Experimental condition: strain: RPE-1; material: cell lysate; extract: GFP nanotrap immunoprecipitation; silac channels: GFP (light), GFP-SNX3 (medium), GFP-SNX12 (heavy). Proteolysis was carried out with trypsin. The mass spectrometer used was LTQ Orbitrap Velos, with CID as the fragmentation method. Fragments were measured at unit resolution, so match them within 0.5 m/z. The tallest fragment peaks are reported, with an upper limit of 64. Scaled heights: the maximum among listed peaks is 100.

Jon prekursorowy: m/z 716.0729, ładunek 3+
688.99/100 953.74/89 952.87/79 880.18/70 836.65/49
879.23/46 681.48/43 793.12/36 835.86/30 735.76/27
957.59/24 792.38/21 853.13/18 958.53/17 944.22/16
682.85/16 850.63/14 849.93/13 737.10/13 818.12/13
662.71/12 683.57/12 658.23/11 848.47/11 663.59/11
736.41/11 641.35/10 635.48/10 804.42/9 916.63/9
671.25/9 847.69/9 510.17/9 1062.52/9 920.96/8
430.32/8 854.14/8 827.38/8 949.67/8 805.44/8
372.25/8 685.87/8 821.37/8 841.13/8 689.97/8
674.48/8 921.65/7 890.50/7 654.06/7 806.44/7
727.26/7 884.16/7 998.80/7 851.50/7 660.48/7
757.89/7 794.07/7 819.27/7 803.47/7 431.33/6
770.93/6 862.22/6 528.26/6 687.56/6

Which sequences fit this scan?
1. QLFSSLFSGILK(+4.03)EM(+15.99)DK(+4.03)FK(+4.03) 99%

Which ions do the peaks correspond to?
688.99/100[unknown] 953.74/89[y7] 952.87/79[y16++] 880.18/70[unknown] 836.65/49[unknown]
879.23/46[y15++] 681.48/43[unknown] 793.12/36[unknown] 835.86/30[y14++] 735.76/27[unknown]
957.59/24[unknown] 792.38/21[y13++ or b14-H2O++] 853.13/18[unknown] 958.53/17[unknown] 944.22/16[y16-H2O++]
682.85/16[unknown] 850.63/14[unknown] 849.93/13[b15-H2O++] 737.10/13[unknown] 818.12/13[unknown]
662.71/12[y11++] 683.57/12[unknown] 658.23/11[unknown] 848.47/11[unknown] 663.59/11[unknown]
736.41/11[y12++] 641.35/10[unknown] 635.48/10[unknown] 804.42/9[y6-NH3] 916.63/9[unknown]
671.25/9[unknown] 847.69/9[unknown] 510.17/9[unknown] 1062.52/9[b10-H2O] 920.96/8[unknown]
430.32/8[y3] 854.14/8[unknown] 827.38/8[unknown] 949.67/8[unknown] 805.44/8[unknown]
372.25/8[b3-NH3] 685.87/8[unknown] 821.37/8[y6] 841.13/8[unknown] 689.97/8[unknown]
674.48/8[unknown] 921.65/7[unknown] 890.50/7[unknown] 654.06/7[unknown] 806.44/7[unknown]
727.26/7[unknown] 884.16/7[unknown] 998.80/7[b17++] 851.50/7[unknown] 660.48/7[unknown]
757.89/7[unknown] 794.07/7[unknown] 819.27/7[unknown] 803.47/7[y6-H2O] 431.33/6[unknown]
770.93/6[unknown] 862.22/6[unknown] 528.26/6[unknown] 687.56/6[unknown]

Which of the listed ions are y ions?
y3, y6, y7, y11, y12, y14, y15 and y16.

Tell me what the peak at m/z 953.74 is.
Peak at m/z 953.74, assigned y7: the last 7 residues (KEMDKFK), charge 1+.

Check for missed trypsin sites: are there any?
Missed sites: 0.